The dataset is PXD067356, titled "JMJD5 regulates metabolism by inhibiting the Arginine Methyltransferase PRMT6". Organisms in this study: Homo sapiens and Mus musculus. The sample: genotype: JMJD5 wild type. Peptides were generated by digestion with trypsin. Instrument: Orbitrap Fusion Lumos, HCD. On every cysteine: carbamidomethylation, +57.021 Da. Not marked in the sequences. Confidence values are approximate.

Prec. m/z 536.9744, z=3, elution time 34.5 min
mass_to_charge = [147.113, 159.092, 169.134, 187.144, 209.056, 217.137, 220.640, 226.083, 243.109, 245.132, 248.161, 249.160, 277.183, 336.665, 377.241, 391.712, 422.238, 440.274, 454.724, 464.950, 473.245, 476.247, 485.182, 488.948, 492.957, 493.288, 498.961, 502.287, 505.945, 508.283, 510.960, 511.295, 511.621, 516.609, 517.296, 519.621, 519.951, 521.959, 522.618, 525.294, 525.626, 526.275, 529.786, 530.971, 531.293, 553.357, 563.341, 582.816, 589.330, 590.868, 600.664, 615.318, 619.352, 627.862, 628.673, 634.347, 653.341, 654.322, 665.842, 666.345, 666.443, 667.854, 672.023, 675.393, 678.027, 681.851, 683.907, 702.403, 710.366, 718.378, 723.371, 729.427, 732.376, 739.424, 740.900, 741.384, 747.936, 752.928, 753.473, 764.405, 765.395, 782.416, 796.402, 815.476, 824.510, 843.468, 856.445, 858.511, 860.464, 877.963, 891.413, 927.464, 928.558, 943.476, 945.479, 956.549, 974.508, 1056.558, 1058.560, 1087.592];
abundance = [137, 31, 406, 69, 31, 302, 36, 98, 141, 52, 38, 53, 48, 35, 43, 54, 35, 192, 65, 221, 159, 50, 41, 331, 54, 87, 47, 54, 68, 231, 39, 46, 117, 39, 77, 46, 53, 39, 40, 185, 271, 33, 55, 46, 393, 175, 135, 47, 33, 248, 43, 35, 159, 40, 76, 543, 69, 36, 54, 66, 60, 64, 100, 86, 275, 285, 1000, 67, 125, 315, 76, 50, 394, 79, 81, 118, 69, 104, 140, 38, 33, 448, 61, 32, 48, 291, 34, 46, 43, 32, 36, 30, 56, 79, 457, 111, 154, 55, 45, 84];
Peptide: NQWSRIASLLHRK (0.99)
Formula: C71H117N25O18
Calculated mass: 1607.9008 Da
Precursor mass error: +0.3 ppm
Explained intensity: 24%
Backbone bonds with an ion: 10 of 12
Peak assignments:
| m/z | ion |
|---|---|
| 147.113 | y1 |
| 440.274 | y3 |
| 220.640 | y3++ |
| 553.357 | y4 |
| 277.183 | y4++ |
| 666.443 | y5 |
| 753.473 | y6 |
| 377.241 | y6++ |
| 824.510 | y7 |
| 590.868 | y10++ |
| 683.907 | y11++ |
| 747.936 | y12++ |
| 498.961 | y12+++ |
| 243.109 | b2 |
| 336.665 | b5++ |
| 856.445 | b7 |
| 943.476 | b8 |
| 1056.558 | b9 |
| 675.393 | y11-NH3++ |
| 739.424 | y12-NH3++ |
| 226.083 | b2-NH3 |
| 530.971 | prec-H2O+++ |
| 159.092 | imm. W |